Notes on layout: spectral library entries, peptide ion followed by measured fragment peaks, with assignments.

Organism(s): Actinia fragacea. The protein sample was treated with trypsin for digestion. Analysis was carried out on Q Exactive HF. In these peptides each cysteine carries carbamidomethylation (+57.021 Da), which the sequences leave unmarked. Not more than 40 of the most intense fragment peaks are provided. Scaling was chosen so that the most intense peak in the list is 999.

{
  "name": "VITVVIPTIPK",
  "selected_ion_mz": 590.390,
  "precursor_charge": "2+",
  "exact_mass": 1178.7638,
  "m_z": [101.071,110.071,120.080,129.066,129.102,130.065,136.075,147.112,159.091,171.112,173.128,181.097,183.149,185.164,187.143,199.107,201.123,211.143,213.159,215.138,244.165,246.122,274.118,294.180,296.195,300.190,312.190,314.206,555.348,614.325,668.429,685.361,738.399,756.399,767.498,869.482,905.531,967.612,970.532,1067.582],
  "rel": [330,614,999,204,651,282,333,378,257,326,463,319,464,969,205,490,366,460,511,299,727,376,215,429,325,290,387,252,694,210,214,466,209,900,405,612,209,389,797,215],
  "label": ["","","","","y(1)-H2O","","","y(1)","","","","","","a(2)","","","","","b(2)","","y(2)","","","int IPT-H2O","b(3)-H2O","int TVV","int IPT","b(3)","y(5)","","y(6)","","","","y(7)","","","y(9)","",""]
}
Certainty: 0.99

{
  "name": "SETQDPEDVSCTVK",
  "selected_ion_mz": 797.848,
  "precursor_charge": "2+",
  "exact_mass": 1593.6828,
  "m_z": [101.071,119.081,126.055,129.102,138.055,147.112,171.075,189.086,195.075,204.086,210.813,210.826,212.102,216.097,217.081,230.113,244.092,300.117,317.144,318.129,328.112,342.127,345.139,347.227,428.174,507.256,517.741,543.201,577.246,594.287,664.277,693.356,751.311,799.778,808.379,937.422,1016.465,1034.477,1149.504,1260.536],
  "rel": [61,42,169,61,53,58,40,150,47,109,46,48,42,40,267,193,71,78,53,95,63,47,261,50,47,70,97,66,64,170,70,98,239,61,112,58,47,999,298,43],
  "label": ["imm. Q","","","y(1)-H2O","","y(1)","","a(2)","","","","","int TQ-H2O","int QD-CO","b(2)","int TQ","int QD","b(3)-H2O","","b(3)","","int DPE","int TQD","y(3)","b(4)-H2O","y(4)","y(9)++","b(5)-H2O","","y(5)","","y(6)","","","y(7)","y(8)","y(9)-H2O","y(9)","y(10)","y(11)-NH3"]
}
Certainty: 0.99

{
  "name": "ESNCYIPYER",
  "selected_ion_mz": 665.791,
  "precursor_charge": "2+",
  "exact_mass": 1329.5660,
  "m_z": [102.055,110.071,129.102,132.076,133.042,136.075,147.112,158.092,173.128,175.118,186.087,187.107,201.122,215.102,275.080,284.123,288.118,302.133,313.113,330.140,382.134,391.163,473.142,496.183,500.175,545.197,547.247,564.275,577.281,607.811,660.366,677.359,773.447,787.416,840.422,916.456,1000.450,1016.532,1114.496,1145.571],
  "rel": [62,42,72,41,66,81,49,53,43,134,52,44,49,54,52,45,125,52,90,98,146,47,104,73,56,68,65,999,50,51,99,273,62,247,244,52,128,74,44,41],
  "label": ["a(1)","","","","imm. C(cam)","imm. Y","","y(1)-NH3","","y(1)","","","","","int NC","","","","b(3)-H2O","","","","b(4)-H2O","","","","y(4)-NH3","y(4)","","","","y(5)","","","y(6)","","y(7)","","y(8)",""]
}
Certainty: 0.99

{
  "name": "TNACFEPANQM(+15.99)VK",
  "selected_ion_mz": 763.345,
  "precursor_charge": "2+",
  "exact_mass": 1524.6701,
  "m_z": [101.071,120.080,129.102,136.075,147.112,175.118,186.087,186.123,192.101,210.827,214.117,216.097,237.122,243.107,265.117,287.133,304.160,369.132,387.195,411.197,444.218,504.314,558.263,739.404,744.338,803.403,844.445,868.446,904.369,932.443,972.500,1015.514,1018.411,1071.569,1079.516,1175.537,1203.489,1239.537,1260.510,1313.676],
  "rel": [141,120,125,601,107,395,114,227,389,140,211,652,504,199,232,459,114,128,209,106,565,105,407,592,406,999,201,117,344,223,115,113,436,118,286,106,201,134,670,189],
  "label": ["imm. Q","imm. F","y(1)-H2O","","y(1)","","","","","","","b(2)","","","","b(3)","","","","int PANQ","","","","y(7)-CH4SO","","y(7)","","y(8)-CH4SO","","y(8)","","y(9)-CH4SO","","","y(9)","y(10)-CH4SO","","y(10)","",""]
}
Certainty: 0.90
Alternative assignments: TNACFEP(+15.99)ANQMVK (0.05)

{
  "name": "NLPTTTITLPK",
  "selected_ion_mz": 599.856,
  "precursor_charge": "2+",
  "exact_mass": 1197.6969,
  "m_z": [101.071,102.055,110.071,120.081,129.102,130.086,136.075,141.102,147.076,147.112,155.117,156.076,157.133,171.112,175.118,183.112,183.149,199.107,200.138,211.143,215.138,227.102,228.133,235.107,242.149,243.133,244.164,325.185,340.185,425.274,441.281,453.268,468.279,486.291,579.310,597.320,710.403,773.474,874.521,971.573],
  "rel": [81,89,213,426,288,78,184,93,120,221,121,206,88,142,116,214,106,232,999,85,134,414,274,84,107,99,289,101,562,88,81,122,86,230,82,123,97,179,162,397],
  "label": ["","","","","y(1)-H2O","y(1)-NH3","","","","y(1)","","","","","","","","","a(2)","","","","b(2)","","","","y(2)","b(3)","","int ITLP","","","","y(9)++","","","","y(7)","y(8)","y(9)"]
}
Certainty: 0.99

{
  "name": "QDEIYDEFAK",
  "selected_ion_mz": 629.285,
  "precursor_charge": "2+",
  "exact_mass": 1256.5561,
  "m_z": [101.071,102.055,104.053,110.071,120.081,129.102,130.086,136.075,147.112,171.112,173.128,175.118,183.149,185.091,197.128,201.123,210.832,211.143,215.138,218.149,227.065,228.134,244.092,262.085,276.101,279.096,356.107,365.217,387.222,494.258,609.286,620.276,703.395,769.323,772.348,800.440,822.394,882.407,935.480,995.491],
  "rel": [311,303,205,342,929,897,423,719,717,286,235,312,319,201,202,392,216,384,370,316,287,223,240,270,499,207,217,273,670,204,422,399,209,306,999,241,246,345,364,211],
  "label": ["a(1)","imm. E","","","imm. F","y(1)-H2O","y(1)-NH3","imm. Y","y(1)","","","","","","","y(2)-NH3","","","","y(2)","b(2)-NH3","","b(2)","","","int YD","b(3)-NH3","y(3)","","y(4)","y(5)","prec-H2O++","","","y(6)","","","","",""]
}
Certainty: 0.99